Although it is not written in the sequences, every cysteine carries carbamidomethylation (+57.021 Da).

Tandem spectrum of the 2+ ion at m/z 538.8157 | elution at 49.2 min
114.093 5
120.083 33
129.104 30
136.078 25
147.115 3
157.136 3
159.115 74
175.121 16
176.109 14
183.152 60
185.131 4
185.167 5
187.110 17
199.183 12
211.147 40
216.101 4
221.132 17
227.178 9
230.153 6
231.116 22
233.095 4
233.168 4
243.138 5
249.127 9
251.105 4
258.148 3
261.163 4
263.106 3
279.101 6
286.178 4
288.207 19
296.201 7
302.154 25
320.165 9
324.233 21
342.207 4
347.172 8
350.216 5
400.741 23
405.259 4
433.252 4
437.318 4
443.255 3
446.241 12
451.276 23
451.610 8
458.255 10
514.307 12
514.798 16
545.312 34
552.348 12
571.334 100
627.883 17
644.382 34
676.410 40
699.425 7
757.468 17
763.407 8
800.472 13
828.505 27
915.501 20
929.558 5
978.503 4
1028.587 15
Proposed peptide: FTALVVVGDR [99%]
Formula: C49H81N13O14
Error: +13.2 ppm
Bond coverage: 8 of 9
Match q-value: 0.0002
From protein: Small ribosomal subunit protein uS5 (rpsE, A0A1D2L5F4)
Stretches of unproven order: G8-D9
Matched peaks: {"imm F": 120.083, "y1": 175.121, "a2": 221.132, "b2-H2O": 231.116, "b2": 249.127, "int. TAL": 286.178, "b3-H2O": 302.154, "b3": 320.165, "y3": 347.172, "b4": 433.252, "y4": 446.241, "b5-H2O": 514.307, "y5": 545.312, "y6": 644.382, "y7": 757.468, "y8": 828.505, "y9": 929.558}

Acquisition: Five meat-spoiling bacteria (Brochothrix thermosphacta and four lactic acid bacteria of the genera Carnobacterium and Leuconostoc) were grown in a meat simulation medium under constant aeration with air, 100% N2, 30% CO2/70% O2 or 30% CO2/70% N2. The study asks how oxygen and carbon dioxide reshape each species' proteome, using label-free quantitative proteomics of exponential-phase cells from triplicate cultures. Sample details: material: bacterial cells; medium: meat simulation medium; time: exponential growth phase. The sample was digested using trypsin. Instrument = Q Exactive HF-X; fragmentation = HCD.